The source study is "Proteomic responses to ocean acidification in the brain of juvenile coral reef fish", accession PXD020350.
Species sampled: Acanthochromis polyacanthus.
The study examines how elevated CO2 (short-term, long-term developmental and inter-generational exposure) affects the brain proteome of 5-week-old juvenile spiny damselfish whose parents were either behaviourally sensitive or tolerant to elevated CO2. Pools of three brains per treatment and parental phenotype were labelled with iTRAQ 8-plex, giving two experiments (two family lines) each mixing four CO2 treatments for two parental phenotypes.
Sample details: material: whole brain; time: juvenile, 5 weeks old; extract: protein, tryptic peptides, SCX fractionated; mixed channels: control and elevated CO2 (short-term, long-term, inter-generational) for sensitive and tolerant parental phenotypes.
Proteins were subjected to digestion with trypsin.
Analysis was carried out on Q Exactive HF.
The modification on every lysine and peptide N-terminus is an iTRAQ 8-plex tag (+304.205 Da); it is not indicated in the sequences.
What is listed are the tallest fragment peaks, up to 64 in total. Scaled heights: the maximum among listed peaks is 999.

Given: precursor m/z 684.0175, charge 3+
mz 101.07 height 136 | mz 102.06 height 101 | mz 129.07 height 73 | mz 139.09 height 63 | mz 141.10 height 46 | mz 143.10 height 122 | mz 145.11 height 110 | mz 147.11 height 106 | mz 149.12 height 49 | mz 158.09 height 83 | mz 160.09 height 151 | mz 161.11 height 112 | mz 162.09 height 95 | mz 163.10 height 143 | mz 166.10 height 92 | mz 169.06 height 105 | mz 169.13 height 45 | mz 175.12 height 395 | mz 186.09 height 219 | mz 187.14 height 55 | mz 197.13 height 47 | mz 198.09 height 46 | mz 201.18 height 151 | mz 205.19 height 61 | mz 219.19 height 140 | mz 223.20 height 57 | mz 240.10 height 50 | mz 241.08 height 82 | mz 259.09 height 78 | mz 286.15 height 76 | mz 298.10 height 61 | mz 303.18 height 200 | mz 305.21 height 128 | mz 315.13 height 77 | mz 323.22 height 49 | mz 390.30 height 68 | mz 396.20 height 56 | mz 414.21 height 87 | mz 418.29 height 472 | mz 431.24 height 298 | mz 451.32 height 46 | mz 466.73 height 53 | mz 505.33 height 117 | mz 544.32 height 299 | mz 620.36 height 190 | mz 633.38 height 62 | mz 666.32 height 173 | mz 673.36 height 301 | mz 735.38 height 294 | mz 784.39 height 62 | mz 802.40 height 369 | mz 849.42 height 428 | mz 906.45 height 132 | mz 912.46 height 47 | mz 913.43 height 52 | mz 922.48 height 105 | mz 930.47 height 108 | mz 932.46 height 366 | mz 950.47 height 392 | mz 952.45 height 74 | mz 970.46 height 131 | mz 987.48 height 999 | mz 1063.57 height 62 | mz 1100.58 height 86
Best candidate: LSDDNTIGQEEIQQR - high
Elemental formula: C77[13C]7H140N25[15N]O33
Calculated monoisotopic mass: 2049.0281 Da
Precursor mass error: +1.2 ppm
Bond coverage: 14 of 14
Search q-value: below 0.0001
Species: Acanthochromis polyacanthus
Precursor neutral mass: 2049.031 Da
Order not fixed by the main ion series: none
Peaks accounted for:
101.07  imm Q
102.06  imm E
158.09  y1-NH3
175.12  y1
186.09  internal-GQ
241.08  internal-EE-H2O
259.09  internal-EE
286.15  y2-NH3
303.18  y2
305.21  tag ion
315.13  internal-GQE
390.30  a1
414.21  y3-NH3
418.29  b1
431.24  y3
505.33  b2
544.32  y4
620.36  b3
673.36  y5
735.38  b4
784.39  y6-H2O
802.40  y6
849.42  b5
912.46  y7-H2O
913.43  y7-NH3
922.48  a6
930.47  y7
932.46  b6-H2O
950.47  b6
970.46  y8-NH3
987.48  y8